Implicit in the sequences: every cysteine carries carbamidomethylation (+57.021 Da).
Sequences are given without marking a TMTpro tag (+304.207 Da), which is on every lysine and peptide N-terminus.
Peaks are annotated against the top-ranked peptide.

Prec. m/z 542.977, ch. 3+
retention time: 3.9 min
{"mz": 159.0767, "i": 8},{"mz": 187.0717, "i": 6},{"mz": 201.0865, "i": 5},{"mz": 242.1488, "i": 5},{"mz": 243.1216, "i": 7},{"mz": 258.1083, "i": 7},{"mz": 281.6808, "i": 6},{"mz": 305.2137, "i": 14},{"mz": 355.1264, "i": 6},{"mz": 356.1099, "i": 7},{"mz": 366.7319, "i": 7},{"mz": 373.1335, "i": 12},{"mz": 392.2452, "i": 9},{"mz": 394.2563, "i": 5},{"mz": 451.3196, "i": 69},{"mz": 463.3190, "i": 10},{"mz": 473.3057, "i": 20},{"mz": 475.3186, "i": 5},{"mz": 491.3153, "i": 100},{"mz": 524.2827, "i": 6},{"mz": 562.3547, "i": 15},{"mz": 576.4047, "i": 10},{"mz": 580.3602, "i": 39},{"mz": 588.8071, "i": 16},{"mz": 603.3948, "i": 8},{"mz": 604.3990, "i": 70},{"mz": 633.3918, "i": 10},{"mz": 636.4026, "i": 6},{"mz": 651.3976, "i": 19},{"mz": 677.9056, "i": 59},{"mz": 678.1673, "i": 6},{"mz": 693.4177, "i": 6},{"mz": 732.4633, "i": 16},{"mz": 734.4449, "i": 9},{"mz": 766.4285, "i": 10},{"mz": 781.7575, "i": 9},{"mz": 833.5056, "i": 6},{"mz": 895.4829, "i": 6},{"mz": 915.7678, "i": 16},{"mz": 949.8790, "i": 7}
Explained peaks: 451.3196 is y1, 580.3602 is y2, 651.3976 is y3, 766.4285 is y4, 895.4829 is y5, 392.2452 is b1, 491.3153 is b2, 604.3990 is b3, 732.4633 is b4, 562.3547 is y2-H2O, 281.6808 is y2-H2O++, 633.3918 is y3-H2O, 473.3057 is b2-H2O, 463.3190 is a2, 576.4047 is a3, 159.0767 is internal DA-CO, 187.0717 is internal DA, 201.0865 is internal AE, 242.1488 is internal LQ, 258.1083 is internal QE, 355.1264 is internal QED-H2O, 373.1335 is internal QED, 305.2137 is intact tag
First choice: SVLQEDAEK (prob. 99%)
Modifications: only the fixed ones
Elemental formula: C58[13C]14H121N13[15N]4O24
Share of listed intensity explained: 72%
Bonds covered: 8 of 8
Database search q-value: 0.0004
Protein: Rab GTPase-binding effector protein 1 (RABEP1, Q15276)
Order taken from the database: none

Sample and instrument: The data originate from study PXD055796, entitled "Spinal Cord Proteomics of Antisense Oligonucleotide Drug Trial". organism=Homo sapiens. Sample details: run type: fraction series; material: spinal cord tissue; extract: high-pH reversed-phase peptide fraction; fraction: 60. The digestion used trypsin. Instrument: Orbitrap Astral, HCD.